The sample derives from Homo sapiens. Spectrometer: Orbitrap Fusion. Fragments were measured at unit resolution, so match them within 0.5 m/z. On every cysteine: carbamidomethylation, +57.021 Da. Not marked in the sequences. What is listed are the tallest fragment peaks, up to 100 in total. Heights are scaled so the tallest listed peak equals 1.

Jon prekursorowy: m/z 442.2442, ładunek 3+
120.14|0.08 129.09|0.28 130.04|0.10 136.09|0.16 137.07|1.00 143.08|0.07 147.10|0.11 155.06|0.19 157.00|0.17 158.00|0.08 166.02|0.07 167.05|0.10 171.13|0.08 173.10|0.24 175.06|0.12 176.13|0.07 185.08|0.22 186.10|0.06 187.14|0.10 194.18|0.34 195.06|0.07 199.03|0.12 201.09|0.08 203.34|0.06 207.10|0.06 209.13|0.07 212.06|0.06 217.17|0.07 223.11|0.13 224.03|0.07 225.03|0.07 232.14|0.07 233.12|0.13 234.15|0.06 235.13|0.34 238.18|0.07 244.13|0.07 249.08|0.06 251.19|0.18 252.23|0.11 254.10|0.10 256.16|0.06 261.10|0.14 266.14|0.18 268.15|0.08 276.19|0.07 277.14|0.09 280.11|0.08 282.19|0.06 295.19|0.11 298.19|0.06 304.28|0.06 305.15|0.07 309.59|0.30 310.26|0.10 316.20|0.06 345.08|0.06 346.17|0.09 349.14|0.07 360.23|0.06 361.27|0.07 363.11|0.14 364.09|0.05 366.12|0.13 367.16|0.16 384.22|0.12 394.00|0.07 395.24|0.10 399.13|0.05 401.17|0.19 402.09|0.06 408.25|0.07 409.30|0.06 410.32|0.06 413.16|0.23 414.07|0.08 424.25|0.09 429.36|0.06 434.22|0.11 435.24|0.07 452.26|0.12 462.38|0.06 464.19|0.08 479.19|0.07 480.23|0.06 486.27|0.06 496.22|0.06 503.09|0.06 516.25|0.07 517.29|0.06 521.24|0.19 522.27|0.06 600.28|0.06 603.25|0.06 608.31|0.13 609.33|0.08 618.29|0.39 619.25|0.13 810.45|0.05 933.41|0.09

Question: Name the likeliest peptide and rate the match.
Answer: GK(+8.01)TPSLDPHQTK(+8.01), probability 99%

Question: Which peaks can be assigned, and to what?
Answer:
* 155.06 = y1
* 256.16 = y2
* 384.22 = y3
* 521.24 = y4
* 261.10 = y4(2+)
* 618.29 = y5
* 309.59 = y5(2+)
* 933.41 = y8
* 194.18 = b2
* 295.19 = b3
* 479.19 = b5
* 137.07 = y1-H2O
* 366.12 = y3-H2O
* 600.28 = y5-H2O
* 367.16 = y6(2+) or y3-NH3
* 522.27 = y4 13C
* 619.25 = y5 13C

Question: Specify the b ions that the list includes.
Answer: b2, b3 and b5.